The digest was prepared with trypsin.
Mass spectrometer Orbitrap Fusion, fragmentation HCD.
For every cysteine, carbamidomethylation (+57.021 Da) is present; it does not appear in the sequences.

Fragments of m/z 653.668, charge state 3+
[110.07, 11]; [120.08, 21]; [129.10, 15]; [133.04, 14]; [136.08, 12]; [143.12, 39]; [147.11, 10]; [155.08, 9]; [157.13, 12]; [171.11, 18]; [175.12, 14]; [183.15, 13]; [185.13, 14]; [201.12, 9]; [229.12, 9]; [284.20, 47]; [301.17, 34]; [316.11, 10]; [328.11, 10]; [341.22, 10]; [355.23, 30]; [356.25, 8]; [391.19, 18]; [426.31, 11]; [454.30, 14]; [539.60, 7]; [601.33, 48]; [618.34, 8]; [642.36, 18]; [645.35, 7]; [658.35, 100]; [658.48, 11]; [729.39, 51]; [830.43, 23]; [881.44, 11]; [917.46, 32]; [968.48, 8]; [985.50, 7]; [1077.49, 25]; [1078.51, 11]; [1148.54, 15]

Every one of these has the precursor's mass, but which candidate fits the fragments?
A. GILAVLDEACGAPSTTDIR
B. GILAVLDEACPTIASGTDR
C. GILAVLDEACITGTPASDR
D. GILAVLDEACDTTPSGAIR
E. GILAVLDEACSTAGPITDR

E
The b and y ion matches total 8 for A, 9 for B, 8 for C, 8 for D and 14 for E.

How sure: 99%
Identified fragments: 175.12 -> y1; 391.19 -> y3; 601.33 -> y5; 301.17 -> y5^2; 658.35 -> y6; 729.39 -> y7; 830.43 -> y8; 917.46 -> y9; 1077.49 -> y10; 1148.54 -> y11; 171.11 -> b2; 284.20 -> b3; 355.23 -> b4; 454.30 -> b5; 143.12 -> a2; 426.31 -> a5; 155.08 -> GP internal; 157.13 -> LA-CO internal; 185.13 -> LA internal; 201.12 -> LD-CO internal; 229.12 -> LD internal; 316.11 -> DEA internal; 133.04 -> immonium C(cam)